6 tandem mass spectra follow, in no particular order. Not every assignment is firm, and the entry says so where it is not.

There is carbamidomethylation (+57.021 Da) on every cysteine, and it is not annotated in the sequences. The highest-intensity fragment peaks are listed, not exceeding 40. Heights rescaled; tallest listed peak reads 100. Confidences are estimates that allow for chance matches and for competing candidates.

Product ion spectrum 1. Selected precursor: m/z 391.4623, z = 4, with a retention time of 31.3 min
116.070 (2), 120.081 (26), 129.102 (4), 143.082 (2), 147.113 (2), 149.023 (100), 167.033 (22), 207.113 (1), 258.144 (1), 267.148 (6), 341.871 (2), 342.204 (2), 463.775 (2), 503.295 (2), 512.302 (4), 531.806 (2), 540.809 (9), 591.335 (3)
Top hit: FFSTGPARPPTKEK
Confidence: highly likely, 90%
Other possibilities: none found
Chemical formula: C72H111N19O20; Precursor error: -3.3 ppm; Intensity explained: 33%; From protein: Inactive ribonuclease-like protein 9 (RNASE9, P60153); Protein positions: 51-64; Precursor neutral mass: 1561.820 Da
Assignments:
116.070 2 n/a
120.081 26 F immonium
129.102 4 y1-H2O
143.082 2 n/a
147.113 2 y1
149.023 100 n/a
167.033 22 n/a
207.113 1 n/a
258.144 1 y2-H2O
267.148 6 a2
341.871 2 y9+++
342.204 2 y9+++ M+1
463.775 2 y8++
503.295 2 y9-H2O++
512.302 4 y9++
531.806 2 y10-H2O++
540.809 9 y10++
591.335 3 y11++

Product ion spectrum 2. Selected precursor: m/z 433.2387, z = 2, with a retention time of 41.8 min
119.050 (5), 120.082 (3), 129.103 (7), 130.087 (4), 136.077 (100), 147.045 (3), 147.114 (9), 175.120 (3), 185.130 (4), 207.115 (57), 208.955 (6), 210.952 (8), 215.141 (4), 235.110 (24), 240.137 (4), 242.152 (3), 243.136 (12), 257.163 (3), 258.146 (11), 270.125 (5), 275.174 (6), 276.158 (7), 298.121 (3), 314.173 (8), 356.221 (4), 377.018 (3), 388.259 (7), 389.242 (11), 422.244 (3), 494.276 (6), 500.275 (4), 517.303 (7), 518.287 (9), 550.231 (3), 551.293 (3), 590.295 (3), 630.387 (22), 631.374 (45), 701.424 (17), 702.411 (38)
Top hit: YALELQ(+0.98)K
Confidence: highly likely, 85%
Other possibilities: none found
Chemical formula: C40H64N8O13; Precursor error: +4.1 ppm; Intensity explained: 74%; From protein: Alkaline phosphatase, tissue-nonspecific isozyme (ALPL, P05186); Protein positions: 39-45; Precursor neutral mass: 864.463 Da
Assignments:
119.050 5 n/a
120.082 3 n/a
129.103 7 y1-H2O
130.087 4 y1-NH3
136.077 100 Y immonium
147.045 3 n/a
147.114 9 y1
175.120 3 n/a
185.130 4 internal AL
207.115 57 a2
208.955 6 n/a
210.952 8 n/a
215.141 4 internal LE-CO
235.110 24 b2
240.137 4 n/a
242.152 3 n/a
243.136 12 internal LE
257.163 3 n/a
258.146 11 y2-H2O
270.125 5 n/a
275.174 6 n/a
276.158 7 y2
298.121 3 n/a
314.173 8 internal ALE
356.221 4 internal LEL
377.018 3 n/a
388.259 7 n/a
389.242 11 y3
422.244 3 n/a
494.276 6 n/a
500.275 4 y4-H2O
517.303 7 n/a
518.287 9 y4
550.231 3 n/a
551.293 3 n/a
590.295 3 n/a
630.387 22 n/a
631.374 45 y5
701.424 17 n/a
702.411 38 y6

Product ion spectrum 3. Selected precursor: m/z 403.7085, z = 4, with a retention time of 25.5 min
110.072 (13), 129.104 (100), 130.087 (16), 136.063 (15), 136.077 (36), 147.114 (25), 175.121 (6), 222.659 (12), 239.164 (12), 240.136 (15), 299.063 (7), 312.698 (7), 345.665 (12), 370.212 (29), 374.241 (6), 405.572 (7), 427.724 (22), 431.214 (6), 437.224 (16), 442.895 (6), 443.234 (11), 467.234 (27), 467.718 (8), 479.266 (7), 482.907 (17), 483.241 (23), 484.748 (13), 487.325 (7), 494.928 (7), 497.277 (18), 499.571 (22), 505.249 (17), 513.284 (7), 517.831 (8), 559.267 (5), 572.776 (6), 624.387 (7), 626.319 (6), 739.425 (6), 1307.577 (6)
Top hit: EGVKTENN(+0.98)DHINLK
Confidence: highly likely, 95%
Other possibilities: EGVKTEN(+0.98)NDHINLK, less likely, 5%
Localization is not certain.
Chemical formula: C67H110N20O26; Precursor error: +9.2 ppm; Intensity explained: 48%; From protein: Small ubiquitin-related modifier 2 (SUMO2, P61956); Protein positions: 8-21; Precursor neutral mass: 1610.805 Da
Assignments (first sequence):
110.072 13 H immonium
129.104 100 y1-H2O
130.087 16 y1-NH3
136.063 15 n/a
136.077 36 n/a
147.114 25 y1
175.121 6 n/a
222.659 12 n/a
239.164 12 n/a
240.136 15 n/a
299.063 7 n/a
312.698 7 y5++
345.665 12 n/a
370.212 29 y6++
374.241 6 y3
405.572 7 n/a
427.724 22 y7++
431.214 6 n/a
437.224 16 n/a
442.895 6 y11+++
443.234 11 n/a
467.234 27 n/a
467.718 8 n/a
479.266 7 n/a
482.907 17 n/a
483.241 23 n/a
484.748 13 y8++
487.325 7 y4
494.928 7 y13+++
497.277 18 b5-H2O
499.571 22 n/a
505.249 17 n/a
513.284 7 n/a
517.831 8 n/a
559.267 5 n/a
572.776 6 n/a
624.387 7 y5
626.319 6 b6-H2O
739.425 6 y6
1307.577 6 n/a

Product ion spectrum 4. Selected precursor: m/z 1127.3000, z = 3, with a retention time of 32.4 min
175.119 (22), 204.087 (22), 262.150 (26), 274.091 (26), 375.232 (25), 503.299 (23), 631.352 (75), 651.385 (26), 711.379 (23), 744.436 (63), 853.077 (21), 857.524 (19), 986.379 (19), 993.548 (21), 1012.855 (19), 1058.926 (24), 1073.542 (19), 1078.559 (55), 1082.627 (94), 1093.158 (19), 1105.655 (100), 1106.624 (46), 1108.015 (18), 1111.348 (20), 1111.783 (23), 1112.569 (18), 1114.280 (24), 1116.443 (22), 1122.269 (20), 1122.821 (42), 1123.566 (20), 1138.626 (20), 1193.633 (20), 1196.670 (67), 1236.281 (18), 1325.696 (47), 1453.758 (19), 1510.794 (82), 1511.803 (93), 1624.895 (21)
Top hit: QVIQQNPALLPALLQQLGQENPQLLQQISR picked at isotope +1
Confidence: highly likely, 85%
Other possibilities: none found
Chemical formula: C149H252N44O45; Intensity explained: 51%; From protein: UV excision repair protein RAD23 homolog A (RAD23A, P54725); Protein positions: 246-275; Precursor neutral mass: 3378.878 Da (M+1 peak)
Assignments:
175.119 22 y1
204.087 22 n/a
262.150 26 y2
274.091 26 n/a
375.232 25 y3
503.299 23 y4
631.352 75 y5
651.385 26 internal PALLQQ
711.379 23 b6
744.436 63 y6
853.077 21 n/a
857.524 19 y7
986.379 19 n/a
993.548 21 n/a
1012.855 19 n/a
1058.926 24 n/a
1073.542 19 n/a
1078.559 55 n/a
1082.627 94 y9
1093.158 19 n/a
1105.655 100 n/a
1106.624 46 n/a
1108.015 18 n/a
1111.348 20 n/a
1111.783 23 n/a
1112.569 18 n/a
1114.280 24 n/a
1116.443 22 n/a
1122.269 20 n/a
1122.821 42 n/a
1123.566 20 n/a
1138.626 20 n/a
1193.633 20 n/a
1196.670 67 y10
1236.281 18 n/a
1325.696 47 y11
1453.758 19 y12
1510.794 82 y13
1511.803 93 y13 M+1
1624.895 21 n/a

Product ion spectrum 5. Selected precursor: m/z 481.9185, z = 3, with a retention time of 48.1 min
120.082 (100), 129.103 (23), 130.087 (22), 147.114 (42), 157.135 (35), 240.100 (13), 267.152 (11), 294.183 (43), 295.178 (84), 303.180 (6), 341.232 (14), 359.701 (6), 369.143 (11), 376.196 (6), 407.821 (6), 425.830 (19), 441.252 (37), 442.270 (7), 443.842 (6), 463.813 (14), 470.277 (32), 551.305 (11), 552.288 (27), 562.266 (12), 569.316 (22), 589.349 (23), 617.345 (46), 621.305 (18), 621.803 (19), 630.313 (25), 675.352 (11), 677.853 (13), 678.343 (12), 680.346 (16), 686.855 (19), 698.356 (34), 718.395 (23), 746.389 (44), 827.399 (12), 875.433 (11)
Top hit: ALREFEEQFFK
Confidence: almost certain, 99%
Other possibilities: none found
Chemical formula: C68H98N16O19; Precursor error: +9.9 ppm; Intensity explained: 79%; From protein: Protein FAM13C (FAM13C, Q8NE31); Protein positions: 531-541; Precursor neutral mass: 1442.734 Da
Assignments:
120.082 100 F immonium
129.103 23 y1-H2O
130.087 22 y1-NH3
147.114 42 y1
157.135 35 a2
240.100 13 n/a
267.152 11 n/a
294.183 43 y2
295.178 84 n/a
303.180 6 n/a
341.232 14 b3
359.701 6 n/a
369.143 11 n/a
376.196 6 n/a
407.821 6 n/a
425.830 19 n/a
441.252 37 y3
442.270 7 n/a
443.842 6 n/a
463.813 14 n/a
470.277 32 b4
551.305 11 y4-H2O
552.288 27 y4-NH3
562.266 12 internal REFE
569.316 22 y4
589.349 23 a5
617.345 46 b5
621.305 18 y9-H2O++
621.803 19 y9-NH3++
630.313 25 y9++
675.352 11 n/a
677.853 13 y10-H2O++
678.343 12 y10-NH3++
680.346 16 y5-H2O
686.855 19 y10++
698.356 34 y5
718.395 23 a6
746.389 44 b6
827.399 12 y6
875.433 11 b7

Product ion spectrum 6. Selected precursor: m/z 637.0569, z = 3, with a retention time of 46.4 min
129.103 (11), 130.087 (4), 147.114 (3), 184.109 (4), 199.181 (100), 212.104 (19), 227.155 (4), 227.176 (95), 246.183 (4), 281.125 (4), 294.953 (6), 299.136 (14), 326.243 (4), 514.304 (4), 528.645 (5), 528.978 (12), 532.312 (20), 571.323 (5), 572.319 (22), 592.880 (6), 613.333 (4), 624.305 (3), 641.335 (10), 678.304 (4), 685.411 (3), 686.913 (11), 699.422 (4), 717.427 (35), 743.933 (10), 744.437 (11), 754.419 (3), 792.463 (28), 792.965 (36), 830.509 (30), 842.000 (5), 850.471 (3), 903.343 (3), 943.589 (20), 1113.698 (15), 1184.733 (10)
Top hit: IIVPNSTAGLIIGKGGATVK
Confidence: about even, 50%
Other possibilities: LIVPNSTAGLIIGKGGATVK, about even, 50%
Leucine and isoleucine cannot be told apart here.
Precursor neutral mass: 1908.149 Da
Assignments (first sequence):
129.103 11 y1-H2O
130.087 4 y1-NH3
147.114 3 y1
184.109 4 internal PN-CO
199.181 100 a2
212.104 19 internal PN
227.155 4 n/a
227.176 95 b2
246.183 4 y2
281.125 4 internal PNS-H2O
294.953 6 n/a
299.136 14 internal PNS
326.243 4 b3
514.304 4 y6-H2O
528.645 5 y17+++
528.978 12 n/a
532.312 20 y6
571.323 5 n/a
572.319 22 n/a
592.880 6 y13++
613.333 4 n/a
624.305 3 n/a
641.335 10 n/a
678.304 4 n/a
685.411 3 n/a
686.913 11 y15++
699.422 4 y8-H2O
717.427 35 y8
743.933 10 y16++
744.437 11 y16++ M+1
754.419 3 n/a
792.463 28 y17++
792.965 36 y17++ M+1
830.509 30 y9
842.000 5 y18++
850.471 3 n/a
903.343 3 n/a
943.589 20 y10
1113.698 15 y12
1184.733 10 y13

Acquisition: Biological source: Homo sapiens. Proteolysis: trypsin. These are HCD spectra.